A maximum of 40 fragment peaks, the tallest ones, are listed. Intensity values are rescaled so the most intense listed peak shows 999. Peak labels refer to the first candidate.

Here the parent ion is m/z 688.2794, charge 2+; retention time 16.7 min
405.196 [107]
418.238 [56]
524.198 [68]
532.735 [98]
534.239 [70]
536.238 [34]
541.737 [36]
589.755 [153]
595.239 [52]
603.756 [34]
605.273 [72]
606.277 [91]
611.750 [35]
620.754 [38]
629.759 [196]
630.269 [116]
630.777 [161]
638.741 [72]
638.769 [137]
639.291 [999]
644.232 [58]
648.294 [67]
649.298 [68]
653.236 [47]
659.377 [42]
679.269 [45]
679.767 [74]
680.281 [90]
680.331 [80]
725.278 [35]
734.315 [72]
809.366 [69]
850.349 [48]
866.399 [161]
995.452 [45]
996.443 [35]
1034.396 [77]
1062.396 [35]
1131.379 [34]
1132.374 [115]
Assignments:
418.238  y3 +KDR
680.331  y5 +FD
809.366  y6 +E
405.196  y6^2+
866.399  y7 +G
995.452  y8 +E
638.741  y10^2+ +NS(ph)
532.735  y9-H3PO4^2+
589.755  y10-H3PO4^2+
639.291  prec-H3PO4^2+
679.269  prec-H2O^2+
679.767  prec-NH3^2+
Ranked matches:
* VNS(ph)EGEFDKDR	confident, 99%
Modifications: phosphorylation on S3
Formula: C53H83N16O25P
Calculated monoisotopic mass: 1374.5453 Da
Error: -0.8 ppm
Matched intensity: 50%
Backbone bonds with an ion: 6 of 10
Protein's organism: Homo sapiens
Residues whose order the peaks leave open: N2-S3, F7-D8, K9-R11

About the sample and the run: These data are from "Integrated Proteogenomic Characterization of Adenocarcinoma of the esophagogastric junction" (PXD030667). The biological source of the sample is Homo sapiens. Cleaved with trypsin. Analysis was carried out on autoflex.